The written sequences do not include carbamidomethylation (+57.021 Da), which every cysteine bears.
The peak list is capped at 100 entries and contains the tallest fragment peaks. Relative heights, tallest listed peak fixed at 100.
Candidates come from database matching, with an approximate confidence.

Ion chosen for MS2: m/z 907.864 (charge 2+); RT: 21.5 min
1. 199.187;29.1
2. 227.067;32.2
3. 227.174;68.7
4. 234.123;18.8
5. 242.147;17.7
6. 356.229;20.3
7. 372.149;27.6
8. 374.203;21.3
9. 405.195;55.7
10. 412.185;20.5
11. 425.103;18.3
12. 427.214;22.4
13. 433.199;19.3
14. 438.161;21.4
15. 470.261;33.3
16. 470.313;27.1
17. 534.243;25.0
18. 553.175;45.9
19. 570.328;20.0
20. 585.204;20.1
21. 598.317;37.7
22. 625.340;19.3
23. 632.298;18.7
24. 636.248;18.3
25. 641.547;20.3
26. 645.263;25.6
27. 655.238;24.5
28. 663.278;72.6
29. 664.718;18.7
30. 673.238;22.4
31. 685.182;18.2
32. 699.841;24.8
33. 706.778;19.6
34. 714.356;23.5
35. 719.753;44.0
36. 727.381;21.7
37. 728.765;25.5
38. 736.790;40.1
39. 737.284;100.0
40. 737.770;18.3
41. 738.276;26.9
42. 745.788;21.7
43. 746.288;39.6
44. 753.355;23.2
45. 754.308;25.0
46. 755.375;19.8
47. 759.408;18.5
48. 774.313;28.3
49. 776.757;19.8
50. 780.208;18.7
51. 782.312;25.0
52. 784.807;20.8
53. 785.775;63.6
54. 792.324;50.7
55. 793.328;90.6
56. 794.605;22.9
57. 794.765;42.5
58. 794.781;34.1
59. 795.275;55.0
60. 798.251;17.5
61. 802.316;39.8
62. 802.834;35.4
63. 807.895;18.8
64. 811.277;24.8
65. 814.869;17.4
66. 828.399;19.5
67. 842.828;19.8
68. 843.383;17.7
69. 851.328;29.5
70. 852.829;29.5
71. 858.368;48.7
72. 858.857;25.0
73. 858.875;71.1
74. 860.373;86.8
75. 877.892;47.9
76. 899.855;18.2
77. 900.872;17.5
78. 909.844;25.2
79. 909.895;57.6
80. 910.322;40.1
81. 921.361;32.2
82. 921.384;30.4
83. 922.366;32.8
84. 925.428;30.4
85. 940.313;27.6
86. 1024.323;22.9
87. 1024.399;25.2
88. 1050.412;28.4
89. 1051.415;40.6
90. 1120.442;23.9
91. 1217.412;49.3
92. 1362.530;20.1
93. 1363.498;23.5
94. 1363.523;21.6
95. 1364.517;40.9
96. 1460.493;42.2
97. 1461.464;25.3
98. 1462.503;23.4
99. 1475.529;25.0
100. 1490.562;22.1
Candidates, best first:
1. LIQDQS[Phospho]EEEEEEEK, probability 99%
Molecular formula: C70H112N17O37P | Calculated monoisotopic mass: 1813.7143 Da | Intensity explained: 32% | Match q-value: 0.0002 | Protein: ATP-binding cassette sub-family F member 1 (ABCF1, Q8NE71) | Position in protein: 135-148 | Protein's organism: Homo sapiens | Residues whose order the peaks leave open: E12-K14
Peak labels: 405.195 -> y3, 534.243 -> y4, 663.278 -> y5, 792.324 -> y6, 921.361 -> y7, 1050.412 -> y8, 1217.412 -> y9, 673.238 -> y10 2+, 1460.493 -> y11, 794.781 -> y12 2+, 851.328 -> y13 2+, 227.174 -> b2, 470.261 -> b4, 598.317 -> b5, 645.263 -> y5-H2O, 774.313 -> y6-H2O, 664.718 -> y10-NH3 2+, 1362.530 -> y11-H3PO4, 1490.562 -> y12-H3PO4, 745.788 -> y12-H3PO4 2+, 785.775 -> y12-H2O 2+, 925.428 -> b8-H3PO4, 570.328 -> a5, 858.875 -> p-H3PO4 2+, 372.149 -> int. QDQ, 425.103 -> int. QS[Phospho]E, 922.366 -> y7 13C, 1363.523 -> y11-H3PO4 13C

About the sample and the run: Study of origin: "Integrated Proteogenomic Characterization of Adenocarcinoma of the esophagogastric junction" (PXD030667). Sampled organism(s): Homo sapiens. Peptides were produced with trypsin as the protease. The instrument was autoflex.